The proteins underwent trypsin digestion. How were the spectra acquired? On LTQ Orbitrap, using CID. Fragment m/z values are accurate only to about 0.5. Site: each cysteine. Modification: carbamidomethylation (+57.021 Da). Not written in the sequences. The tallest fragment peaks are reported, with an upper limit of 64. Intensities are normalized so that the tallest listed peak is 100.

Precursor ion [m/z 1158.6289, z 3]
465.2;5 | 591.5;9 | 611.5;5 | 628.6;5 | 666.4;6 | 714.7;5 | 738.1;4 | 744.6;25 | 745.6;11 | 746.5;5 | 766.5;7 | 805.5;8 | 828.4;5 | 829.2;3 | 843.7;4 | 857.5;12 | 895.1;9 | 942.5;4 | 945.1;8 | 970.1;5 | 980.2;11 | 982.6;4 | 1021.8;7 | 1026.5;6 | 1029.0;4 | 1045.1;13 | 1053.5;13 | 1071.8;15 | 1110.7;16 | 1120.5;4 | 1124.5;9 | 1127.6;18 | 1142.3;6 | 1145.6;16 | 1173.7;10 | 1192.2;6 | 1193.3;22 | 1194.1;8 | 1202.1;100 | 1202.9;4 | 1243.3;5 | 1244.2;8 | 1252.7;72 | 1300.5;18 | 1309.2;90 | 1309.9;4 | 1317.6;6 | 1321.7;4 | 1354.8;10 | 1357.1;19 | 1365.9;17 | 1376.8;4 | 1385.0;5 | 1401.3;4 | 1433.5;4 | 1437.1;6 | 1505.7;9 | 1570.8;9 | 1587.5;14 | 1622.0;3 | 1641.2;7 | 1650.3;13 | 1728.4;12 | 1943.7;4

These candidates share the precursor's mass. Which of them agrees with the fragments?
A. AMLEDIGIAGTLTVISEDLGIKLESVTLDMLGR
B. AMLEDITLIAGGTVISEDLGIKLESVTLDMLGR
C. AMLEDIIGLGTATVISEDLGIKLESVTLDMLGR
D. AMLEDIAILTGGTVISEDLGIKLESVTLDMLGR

Choose D, AMLEDIAILTGGTVISEDLGIKLESVTLDMLGR.

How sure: 99%
Annotated peaks: 591.5 is y5+, 738.1 is y13++, 744.6 is b7+, 745.6 is b7+ 13C, 766.5 is y14++, 805.5 is y7+, 857.5 is b8+, 945.1 is y17++, 1045.1 is y19++, 1071.8 is b10+, 1110.7 is b11-H2O+, 1145.6 is y21++, 1173.7 is y22++, 1193.3 is y23-H2O++, 1202.1 is y23++, 1252.7 is y24++, 1300.5 is y25-H2O++, 1309.2 is y25++, 1357.1 is y26-H2O++, 1365.9 is y26++, 1433.5 is b28-H2O++, 1622.0 is b31++